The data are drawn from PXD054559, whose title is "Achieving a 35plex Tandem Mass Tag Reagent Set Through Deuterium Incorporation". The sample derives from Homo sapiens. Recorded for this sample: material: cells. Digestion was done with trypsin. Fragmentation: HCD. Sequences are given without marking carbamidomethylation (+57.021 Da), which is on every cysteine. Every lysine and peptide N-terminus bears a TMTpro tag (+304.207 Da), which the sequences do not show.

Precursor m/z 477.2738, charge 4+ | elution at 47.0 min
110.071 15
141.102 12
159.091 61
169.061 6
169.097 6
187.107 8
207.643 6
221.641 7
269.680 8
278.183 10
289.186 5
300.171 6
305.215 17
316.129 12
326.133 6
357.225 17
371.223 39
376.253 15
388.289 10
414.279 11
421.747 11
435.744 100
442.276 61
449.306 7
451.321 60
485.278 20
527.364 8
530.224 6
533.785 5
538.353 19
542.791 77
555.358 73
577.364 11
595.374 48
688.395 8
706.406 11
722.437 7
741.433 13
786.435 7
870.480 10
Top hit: HLWEVDVQGSK
Certainty: near certain
Modifications: only the fixed ones | Chemical formula: C74[13C]14H138N18[15N]4O24 | Calculated monoisotopic mass: 1905.0605 Da | Precursor error: +2.9 ppm | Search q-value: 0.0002 | Protein match: Argininosuccinate lyase (ASL, P04424) | Location: 33-43 | Protein's organism: Homo sapiens | Measured neutral mass: 1905.066 Da | Residues the ladder does not order: V7-Q8
Peak identities: immonium H at 110.071, immonium W at 159.091, b1²⁺ at 221.641, y2²⁺ at 269.680, b2²⁺ at 278.183, y3-H2O²⁺ at 289.186, int. LW at 300.171, whole tag at 305.215, int. WE at 316.129, b3²⁺ at 371.223, a1 at 414.279, b4²⁺ at 435.744, b1 at 442.276, y1 at 451.321, b5²⁺ at 485.278, a2 at 527.364, int. WEVD at 530.224, b6-H2O²⁺ at 533.785, y2 at 538.353, b6²⁺ at 542.791, b2 at 555.358, y3-H2O at 577.364, y3 at 595.374, y4-NH3 at 706.406, b3 at 741.433, b4 at 870.480